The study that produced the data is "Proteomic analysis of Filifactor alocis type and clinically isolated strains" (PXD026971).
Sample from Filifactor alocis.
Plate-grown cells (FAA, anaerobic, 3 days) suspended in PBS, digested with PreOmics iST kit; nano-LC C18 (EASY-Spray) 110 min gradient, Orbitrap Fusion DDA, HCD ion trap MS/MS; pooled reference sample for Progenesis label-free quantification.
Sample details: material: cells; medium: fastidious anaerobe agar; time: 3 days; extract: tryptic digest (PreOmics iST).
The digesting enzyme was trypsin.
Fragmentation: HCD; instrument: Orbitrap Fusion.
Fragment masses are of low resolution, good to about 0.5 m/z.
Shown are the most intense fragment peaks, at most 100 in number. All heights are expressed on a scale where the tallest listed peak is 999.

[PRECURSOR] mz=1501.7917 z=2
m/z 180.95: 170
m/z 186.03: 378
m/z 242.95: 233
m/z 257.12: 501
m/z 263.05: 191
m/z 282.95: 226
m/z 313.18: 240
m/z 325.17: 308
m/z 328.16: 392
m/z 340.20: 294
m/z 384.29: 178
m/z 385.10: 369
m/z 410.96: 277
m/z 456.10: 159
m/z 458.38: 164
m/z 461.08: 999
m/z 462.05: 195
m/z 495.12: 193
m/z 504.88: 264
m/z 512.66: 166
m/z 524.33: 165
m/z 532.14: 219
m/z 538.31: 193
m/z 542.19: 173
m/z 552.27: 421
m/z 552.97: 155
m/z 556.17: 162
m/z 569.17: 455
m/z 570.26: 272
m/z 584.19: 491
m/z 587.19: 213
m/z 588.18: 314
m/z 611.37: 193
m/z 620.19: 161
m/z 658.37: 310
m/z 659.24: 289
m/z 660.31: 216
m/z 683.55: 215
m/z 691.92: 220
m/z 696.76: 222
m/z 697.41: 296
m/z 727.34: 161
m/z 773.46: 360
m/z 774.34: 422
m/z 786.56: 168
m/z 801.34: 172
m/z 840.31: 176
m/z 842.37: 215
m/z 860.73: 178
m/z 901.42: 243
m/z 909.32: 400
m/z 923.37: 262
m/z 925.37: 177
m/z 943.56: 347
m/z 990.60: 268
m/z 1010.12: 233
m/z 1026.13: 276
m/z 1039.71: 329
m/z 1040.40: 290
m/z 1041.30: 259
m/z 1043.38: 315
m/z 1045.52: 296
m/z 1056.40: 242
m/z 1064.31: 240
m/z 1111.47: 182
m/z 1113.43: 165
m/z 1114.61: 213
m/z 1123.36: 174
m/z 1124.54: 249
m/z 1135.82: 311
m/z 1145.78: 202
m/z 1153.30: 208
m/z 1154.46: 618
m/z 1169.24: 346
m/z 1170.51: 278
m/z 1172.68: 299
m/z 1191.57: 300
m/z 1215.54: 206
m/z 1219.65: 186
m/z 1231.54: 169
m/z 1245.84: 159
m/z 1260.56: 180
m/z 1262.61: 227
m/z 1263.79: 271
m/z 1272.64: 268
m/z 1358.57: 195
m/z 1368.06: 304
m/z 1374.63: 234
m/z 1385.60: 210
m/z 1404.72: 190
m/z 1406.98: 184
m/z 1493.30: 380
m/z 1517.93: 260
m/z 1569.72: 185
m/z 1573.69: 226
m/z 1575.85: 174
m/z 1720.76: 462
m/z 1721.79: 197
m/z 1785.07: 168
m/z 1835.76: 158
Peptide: GAAGQAIQNMNIIFGLEETTGLKLAPTFP
How sure: 99%
Not ruled out: none found
Mods: none
Precursor mass error: +3.5 ppm
Matched intensity: 25%
Protein: N-acetyl-gamma-glutamyl-phosphate reductase (argC, D6GTX7)
Residues: 321-349
Species: Filifactor alocis
Measured neutral mass: 3001.569 Da
Interpreted peaks:
| m/z | ion |
|---|---|
| 257.12 | b4 |
| 263.05 | y2 |
| 385.10 | b5 |
| 456.10 | b6 |
| 461.08 | y4 |
| 462.05 | y4 13C |
| 532.14 | y5 |
| 552.27 | b7-NH3 |
| 569.17 | b7 |
| 697.41 | b8 |
| 773.46 | y7 |
| 925.37 | b10-NH3 |
| 943.56 | y9 |
| 1056.40 | b11 |
| 1145.78 | y11 |
| 1169.24 | b12 |
| 1385.60 | y13-H2O |
| 1573.69 | y15 |
| 1720.76 | y16 |
| 1721.79 | y16 13C |